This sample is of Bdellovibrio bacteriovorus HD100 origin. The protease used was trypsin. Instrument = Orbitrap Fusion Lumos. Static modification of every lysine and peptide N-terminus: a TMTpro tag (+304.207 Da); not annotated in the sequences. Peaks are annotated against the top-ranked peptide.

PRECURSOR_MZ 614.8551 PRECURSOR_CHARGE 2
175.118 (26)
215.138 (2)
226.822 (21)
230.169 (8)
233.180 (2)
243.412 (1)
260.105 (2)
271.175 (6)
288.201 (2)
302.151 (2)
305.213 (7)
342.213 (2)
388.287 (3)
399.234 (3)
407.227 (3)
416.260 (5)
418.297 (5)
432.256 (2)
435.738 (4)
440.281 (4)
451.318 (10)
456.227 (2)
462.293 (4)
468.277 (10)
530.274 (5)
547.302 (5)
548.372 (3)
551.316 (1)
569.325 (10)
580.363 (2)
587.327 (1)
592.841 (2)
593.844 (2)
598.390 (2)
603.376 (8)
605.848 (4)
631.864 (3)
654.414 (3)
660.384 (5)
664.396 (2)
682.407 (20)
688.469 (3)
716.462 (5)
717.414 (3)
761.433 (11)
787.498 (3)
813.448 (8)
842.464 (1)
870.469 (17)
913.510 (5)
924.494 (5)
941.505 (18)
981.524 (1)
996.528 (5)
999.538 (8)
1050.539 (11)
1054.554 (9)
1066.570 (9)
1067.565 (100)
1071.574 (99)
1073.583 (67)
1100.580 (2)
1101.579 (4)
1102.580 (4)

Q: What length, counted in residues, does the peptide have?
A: Peptide length = 8 residues.

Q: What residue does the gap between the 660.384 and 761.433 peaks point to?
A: Gap 101.049: threonine (T), residue mass 101.048.

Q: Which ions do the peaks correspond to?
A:
m/z 175.118: y_1 +R
m/z 288.201: y_2 +L
m/z 416.260: y_4 +GA
m/z 547.302: y_5 +M
m/z 660.384: y_6 +L
m/z 761.433: y_7 +T
m/z 468.277: b_1 +Y
m/z 569.325: b_2 +T
m/z 682.407: b_3 +L
m/z 813.448: b_4 +M
m/z 870.469: b_5 +G
m/z 941.505: b_6 +A
m/z 271.175: y_2-17
m/z 342.213: y_3-17
m/z 399.234: y_4-17
m/z 530.274: y_5-17
m/z 551.316: b_2-18
m/z 664.396: b_3-18
m/z 440.281: a_1
m/z 654.414: a_3
m/z 913.510: a_6
m/z 605.848: prec-18^2
m/z 260.105: internal MGA
m/z 302.151: internal LMG
m/z 305.213: intact tag

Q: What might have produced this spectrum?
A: YTLMGALR
Confidence in the match: 99%
Other possibilities: none

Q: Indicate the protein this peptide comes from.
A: NADH-quinone oxidoreductase subunit H (nuoH, Q6MGN3), residues 159 to 166.